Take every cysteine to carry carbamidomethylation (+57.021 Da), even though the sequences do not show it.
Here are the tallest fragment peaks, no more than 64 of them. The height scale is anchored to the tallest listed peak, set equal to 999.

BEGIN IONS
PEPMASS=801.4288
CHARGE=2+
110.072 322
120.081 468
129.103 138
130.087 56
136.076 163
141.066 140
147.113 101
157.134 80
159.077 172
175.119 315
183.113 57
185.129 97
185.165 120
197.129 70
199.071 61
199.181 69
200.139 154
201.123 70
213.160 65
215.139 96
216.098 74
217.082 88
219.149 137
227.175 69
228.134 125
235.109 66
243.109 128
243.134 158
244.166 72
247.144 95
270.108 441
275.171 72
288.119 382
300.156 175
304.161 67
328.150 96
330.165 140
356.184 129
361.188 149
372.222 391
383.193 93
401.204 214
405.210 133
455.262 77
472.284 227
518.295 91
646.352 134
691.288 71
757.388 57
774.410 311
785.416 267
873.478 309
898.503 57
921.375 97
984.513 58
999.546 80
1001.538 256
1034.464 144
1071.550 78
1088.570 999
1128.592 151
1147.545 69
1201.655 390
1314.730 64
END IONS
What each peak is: {"175.119": "y1", "304.161": "y2", "405.210": "y3", "518.295": "y4", "646.352": "y5", "774.410": "y6", "873.478": "y7", "1001.538": "y8", "1088.570": "y9", "1201.655": "y10", "1314.730": "y11", "159.077": "b2", "288.119": "b3", "401.204": "b4", "757.388": "y6-NH3", "984.513": "y8-NH3", "1071.550": "y9-NH3", "141.066": "b2-H2O", "270.108": "b3-H2O", "383.193": "b4-H2O", "183.113": "int LS-H2O", "197.129": "int LT-H2O", "199.071": "int SE-H2O", "199.181": "int LL-CO", "200.139": "int QV-CO", "201.123": "int LS", "215.139": "int LT", "216.098": "int SQ", "217.082": "int SE", "227.175": "int LL", "228.134": "int QV", "243.134": "int EL", "330.165": "int SEL"}
Suggested sequence: ASELLSQVQQLTER
Conf.: 99%
Molecular formula: C67H116N20O25
Calculated mass: 1600.8420 Da
Mass error: +0.6 ppm
Backbone bonds with an ion: 12 of 13
Order taken from the database: A1-S2

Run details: The study's record names Spodoptera frugiperda and Trichoplusia ni. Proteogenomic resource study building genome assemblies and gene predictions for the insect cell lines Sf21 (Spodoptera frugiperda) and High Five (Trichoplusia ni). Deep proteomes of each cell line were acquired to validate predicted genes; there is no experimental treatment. The sample: strain: Sf21; material: cells; extract: tryptic peptides, high pH reversed-phase prefractionated; method: MaxQuant Andromeda peak list, HCD FTMS. Cleavage enzyme: trypsin. The software merged each recognised isotope cluster into one peak at charge 1.